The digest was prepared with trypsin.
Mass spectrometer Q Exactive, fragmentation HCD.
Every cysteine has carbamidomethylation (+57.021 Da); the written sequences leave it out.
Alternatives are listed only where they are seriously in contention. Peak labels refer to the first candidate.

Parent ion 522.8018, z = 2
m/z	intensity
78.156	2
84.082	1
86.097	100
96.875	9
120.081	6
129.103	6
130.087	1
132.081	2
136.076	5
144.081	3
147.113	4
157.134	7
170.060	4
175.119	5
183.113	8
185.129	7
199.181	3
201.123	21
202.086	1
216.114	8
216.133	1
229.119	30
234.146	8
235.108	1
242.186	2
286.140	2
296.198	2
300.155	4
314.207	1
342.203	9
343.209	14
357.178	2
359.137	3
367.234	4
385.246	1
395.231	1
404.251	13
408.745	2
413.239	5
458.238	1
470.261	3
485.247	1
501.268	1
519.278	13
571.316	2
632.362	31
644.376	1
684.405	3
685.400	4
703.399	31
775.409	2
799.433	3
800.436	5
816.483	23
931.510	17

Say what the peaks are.
147.113 is y1; 234.146 is y2; 404.251 is y4; 519.278 is y5; 632.362 is y6; 703.399 is y7; 816.483 is y8; 408.745 is y8++; 931.510 is y9; 229.119 is b2; 342.203 is b3; 413.239 is b4; 129.103 is y1-H2O; 130.087 is y1-NH3; 216.133 is y2-H2O; 501.268 is y5-H2O; 395.231 is b4-H2O; 201.123 is a2; 314.207 is a3; 385.246 is a4; 157.134 is internal-LA-CO; 185.129 is internal-LA; 286.140 is internal-IDG; 300.155 is internal-DLA; 357.178 is internal-AIDG; 84.082 is Imm-K-NH3; 86.097 is Imm-L/I

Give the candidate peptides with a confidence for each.
LDLAIDGLSK
Conf.: 99%